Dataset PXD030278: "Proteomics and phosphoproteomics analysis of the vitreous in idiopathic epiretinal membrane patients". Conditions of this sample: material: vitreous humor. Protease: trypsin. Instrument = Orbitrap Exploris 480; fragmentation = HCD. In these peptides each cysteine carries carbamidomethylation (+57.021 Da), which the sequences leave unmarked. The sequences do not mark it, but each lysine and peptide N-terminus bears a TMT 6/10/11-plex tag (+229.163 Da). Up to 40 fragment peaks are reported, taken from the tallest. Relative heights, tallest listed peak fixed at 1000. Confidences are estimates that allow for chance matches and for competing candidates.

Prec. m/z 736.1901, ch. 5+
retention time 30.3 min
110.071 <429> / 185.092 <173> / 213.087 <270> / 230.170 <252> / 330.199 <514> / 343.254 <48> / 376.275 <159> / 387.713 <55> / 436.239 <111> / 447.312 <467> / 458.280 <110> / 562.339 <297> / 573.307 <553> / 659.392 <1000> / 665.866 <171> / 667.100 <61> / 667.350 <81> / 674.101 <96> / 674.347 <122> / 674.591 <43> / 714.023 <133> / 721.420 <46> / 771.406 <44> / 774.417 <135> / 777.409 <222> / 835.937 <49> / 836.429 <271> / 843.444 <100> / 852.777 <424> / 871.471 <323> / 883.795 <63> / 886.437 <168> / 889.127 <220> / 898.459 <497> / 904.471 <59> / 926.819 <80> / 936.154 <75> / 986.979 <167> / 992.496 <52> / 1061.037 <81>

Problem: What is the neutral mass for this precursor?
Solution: 3675.914 Da, the result of (m/z minus 1.00728) times 5.

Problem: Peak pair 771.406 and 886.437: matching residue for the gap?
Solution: Between the peaks lies a gap of 115.031, matching aspartate (D), for which the residue mass is 115.027.

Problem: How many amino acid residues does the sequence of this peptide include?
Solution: The peptide is 24 residues long.

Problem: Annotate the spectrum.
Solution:
ion	m/z
y1	376.275
y2	447.312
y3	562.339
y4	659.392
y4^2	330.199
y5	774.417
y5^2	387.713
y6	871.471
y6^2	436.239
b1	343.254
b2	458.280
b3	573.307
b5	771.406
b6	886.437
b8^2	665.866
b11^2	836.429
b13^2	986.979
b14^3	777.409
b16^3	852.777
b17^3	898.459
b18^3	936.154
DP-28 internal	185.092
DP internal	213.087
KPEH internal	721.420
immonium H	110.071
whole tag	230.170

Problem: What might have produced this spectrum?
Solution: IDDPTDSKPEDWDKPEHIPDPDAK (prob. 99%)

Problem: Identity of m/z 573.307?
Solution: The signal at m/z 573.307 corresponds to b3, namely the first 3 residues (IDD), charge 1+.

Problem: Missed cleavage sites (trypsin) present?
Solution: No, none.

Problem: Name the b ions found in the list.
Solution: b1, b2, b3, b5, b6, b8, b11, b13, b14, b16, b17 and b18.

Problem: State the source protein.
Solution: Calreticulin (CALR, P27797), residues 225 to 248.